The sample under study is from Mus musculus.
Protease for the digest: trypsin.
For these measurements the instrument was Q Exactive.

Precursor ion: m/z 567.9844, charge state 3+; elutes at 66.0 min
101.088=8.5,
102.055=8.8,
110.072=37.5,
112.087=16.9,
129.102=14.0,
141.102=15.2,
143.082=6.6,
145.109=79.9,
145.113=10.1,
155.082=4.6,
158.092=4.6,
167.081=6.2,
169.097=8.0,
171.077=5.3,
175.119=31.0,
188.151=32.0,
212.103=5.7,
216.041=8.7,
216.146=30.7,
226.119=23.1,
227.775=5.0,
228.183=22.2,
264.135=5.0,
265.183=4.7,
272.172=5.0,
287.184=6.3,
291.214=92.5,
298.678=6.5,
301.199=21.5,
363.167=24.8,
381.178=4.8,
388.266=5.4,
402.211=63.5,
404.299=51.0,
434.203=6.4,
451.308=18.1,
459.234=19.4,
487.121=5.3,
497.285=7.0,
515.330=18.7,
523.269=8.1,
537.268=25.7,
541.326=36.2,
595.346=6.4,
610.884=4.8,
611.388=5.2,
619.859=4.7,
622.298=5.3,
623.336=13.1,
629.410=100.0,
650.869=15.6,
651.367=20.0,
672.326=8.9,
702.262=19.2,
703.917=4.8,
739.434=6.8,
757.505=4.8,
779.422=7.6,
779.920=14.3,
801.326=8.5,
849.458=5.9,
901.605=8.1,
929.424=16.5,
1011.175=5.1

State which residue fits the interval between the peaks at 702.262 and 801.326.
The peaks are 99.064 apart, matching valine (V) with residue mass 99.068.

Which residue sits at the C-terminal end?
It is lysine (K).

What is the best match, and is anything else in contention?
(itraq4)-AADGY(ph)VK(itraq4)PQIK(itraq4) (0.99)

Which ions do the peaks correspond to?
629.410: y4; 291.214: y1; 145.109: tag ion; 402.211: b3; 404.299: y2; 188.151: a1; 216.146: b1; 537.268: b7++; 226.119: int PQ; 651.367: y8++ isotope; 459.234: b4; 702.262: b5; 515.330: y3-NH3; 451.308: y5++; 650.869: y8++; 672.326: int GY(ph)VK(itraq4); 216.041: immonium Y(ph); 801.326: b6; 901.605: y5; 287.184: b2; 487.121: int ADGY(ph)